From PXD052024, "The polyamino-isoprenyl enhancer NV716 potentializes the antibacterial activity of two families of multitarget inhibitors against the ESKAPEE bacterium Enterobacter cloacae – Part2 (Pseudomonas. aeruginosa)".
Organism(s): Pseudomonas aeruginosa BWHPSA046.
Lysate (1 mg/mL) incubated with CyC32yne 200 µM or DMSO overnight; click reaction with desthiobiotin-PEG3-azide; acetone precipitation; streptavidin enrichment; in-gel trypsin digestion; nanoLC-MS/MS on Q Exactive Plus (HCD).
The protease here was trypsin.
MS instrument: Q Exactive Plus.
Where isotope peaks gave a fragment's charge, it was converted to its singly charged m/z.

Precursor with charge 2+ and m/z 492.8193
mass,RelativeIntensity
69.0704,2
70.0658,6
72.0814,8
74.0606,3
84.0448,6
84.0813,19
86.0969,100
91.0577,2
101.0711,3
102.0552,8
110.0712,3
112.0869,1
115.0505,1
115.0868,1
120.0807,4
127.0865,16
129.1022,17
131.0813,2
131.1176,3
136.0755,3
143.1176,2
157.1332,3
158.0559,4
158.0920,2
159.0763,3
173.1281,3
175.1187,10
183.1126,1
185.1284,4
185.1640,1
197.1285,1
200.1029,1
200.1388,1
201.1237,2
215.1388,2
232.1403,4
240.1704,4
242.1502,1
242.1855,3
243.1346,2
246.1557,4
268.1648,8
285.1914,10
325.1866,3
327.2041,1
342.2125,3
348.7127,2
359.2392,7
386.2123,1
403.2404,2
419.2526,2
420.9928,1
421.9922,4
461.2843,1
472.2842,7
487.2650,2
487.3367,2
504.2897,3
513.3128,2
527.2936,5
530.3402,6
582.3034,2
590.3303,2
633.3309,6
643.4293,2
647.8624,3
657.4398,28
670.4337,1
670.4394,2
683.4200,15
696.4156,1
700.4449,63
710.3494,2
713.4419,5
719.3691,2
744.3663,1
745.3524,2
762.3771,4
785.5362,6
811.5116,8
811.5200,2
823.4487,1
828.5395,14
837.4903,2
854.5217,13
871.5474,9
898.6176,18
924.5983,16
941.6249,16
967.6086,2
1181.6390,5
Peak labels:
immonium K-NH3	84.0813
immonium L/I	86.0969
immonium R-NH3	112.0869
y1-NH3	158.0920
y1	175.1187
a2	201.1237
y4	487.3367
y5	643.4293
y7-NH3	854.5217
y7	871.5474
Ranked matches: {"IDLRLAKR": "35%", "LALRATLAR": "20%", "K[Carbamyl]GLLLGGKR": "5%"}
Neutral mass: 983.624 Da